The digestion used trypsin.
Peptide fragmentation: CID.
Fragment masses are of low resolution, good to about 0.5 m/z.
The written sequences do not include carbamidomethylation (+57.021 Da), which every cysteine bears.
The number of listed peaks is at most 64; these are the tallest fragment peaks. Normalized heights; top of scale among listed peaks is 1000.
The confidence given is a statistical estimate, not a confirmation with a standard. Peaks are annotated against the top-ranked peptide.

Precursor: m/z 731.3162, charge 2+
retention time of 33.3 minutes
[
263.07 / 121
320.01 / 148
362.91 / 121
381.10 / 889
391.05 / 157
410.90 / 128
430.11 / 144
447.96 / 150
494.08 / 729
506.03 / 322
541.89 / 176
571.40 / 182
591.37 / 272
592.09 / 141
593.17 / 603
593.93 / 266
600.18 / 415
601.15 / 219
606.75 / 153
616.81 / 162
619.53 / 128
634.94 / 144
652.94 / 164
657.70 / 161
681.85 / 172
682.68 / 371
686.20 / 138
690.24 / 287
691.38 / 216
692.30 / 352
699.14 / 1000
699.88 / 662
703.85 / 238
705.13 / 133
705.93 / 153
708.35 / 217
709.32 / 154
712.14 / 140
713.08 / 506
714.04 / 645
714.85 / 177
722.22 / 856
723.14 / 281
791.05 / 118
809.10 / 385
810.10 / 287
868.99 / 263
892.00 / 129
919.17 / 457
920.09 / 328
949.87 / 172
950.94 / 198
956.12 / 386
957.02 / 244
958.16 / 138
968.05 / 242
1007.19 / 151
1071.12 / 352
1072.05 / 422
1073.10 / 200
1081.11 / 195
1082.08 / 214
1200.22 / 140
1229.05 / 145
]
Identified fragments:
- 263.07: b2+
- 320.01: b3+
- 362.91: a4+ or y3-H2O+
- 381.10: y3+
- 391.05: b4+
- 494.08: y4+
- 506.03: b5+
- 593.17: y5+
- 600.18: y11++
- 634.94: b6-H2O+
- 652.94: b6+
- 657.70: y12++
- 705.13: y6-NH3+
- 809.10: y7+
- 868.99: b8+
- 956.12: y8+
- 957.02: y8+ iso1
- 968.05: b9+
- 1071.12: y9+
- 1081.11: b10+
Peptide candidates:
1) FDGADM(ox)SEVIM(ox)SK (confidence 0.99)
Monoisotopic mass: 1460.6163 Da | Precursor mass error: +1.0 ppm | Matched intensity: 34% | Cleavages seen: 9 of 12 | Stretches of unproven order: S7-E8, M11-K13